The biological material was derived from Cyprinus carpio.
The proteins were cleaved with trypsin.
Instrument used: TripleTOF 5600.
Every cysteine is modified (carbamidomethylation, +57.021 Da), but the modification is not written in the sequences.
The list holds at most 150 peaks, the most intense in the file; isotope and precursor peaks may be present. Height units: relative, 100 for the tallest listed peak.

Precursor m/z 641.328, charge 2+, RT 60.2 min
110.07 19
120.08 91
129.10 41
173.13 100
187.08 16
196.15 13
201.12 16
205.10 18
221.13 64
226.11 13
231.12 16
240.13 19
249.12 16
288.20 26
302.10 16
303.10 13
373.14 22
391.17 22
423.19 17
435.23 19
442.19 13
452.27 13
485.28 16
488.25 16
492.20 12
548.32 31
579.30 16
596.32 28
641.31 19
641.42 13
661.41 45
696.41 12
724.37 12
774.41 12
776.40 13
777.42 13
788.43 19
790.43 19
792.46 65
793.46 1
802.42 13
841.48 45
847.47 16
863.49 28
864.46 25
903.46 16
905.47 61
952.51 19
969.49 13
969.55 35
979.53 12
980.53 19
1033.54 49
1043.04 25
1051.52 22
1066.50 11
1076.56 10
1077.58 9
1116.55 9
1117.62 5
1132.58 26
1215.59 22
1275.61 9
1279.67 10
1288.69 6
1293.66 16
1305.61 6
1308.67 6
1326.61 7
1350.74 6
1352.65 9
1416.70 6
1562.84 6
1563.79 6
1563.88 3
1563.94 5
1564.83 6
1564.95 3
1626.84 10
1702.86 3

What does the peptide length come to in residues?
A total of 10 residues.

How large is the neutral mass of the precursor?
The m/z less the proton mass (1.00728), all multiplied by 2, is 1280.641 Da.

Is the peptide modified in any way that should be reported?
Yes. Modification entry: oxidation on M8.

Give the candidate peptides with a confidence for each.
#1 TFQDELIM(+15.99)LR | confident

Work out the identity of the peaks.
120.08 (immonium F) | 221.13 (a2) | 249.12 (b2) | 288.20 (y2) | 435.23 (y3) | 492.20 (b4) | 548.32 (y4) | 661.41 (y5) | 790.43 (y6) | 905.47 (y7) | 1033.54 (y8)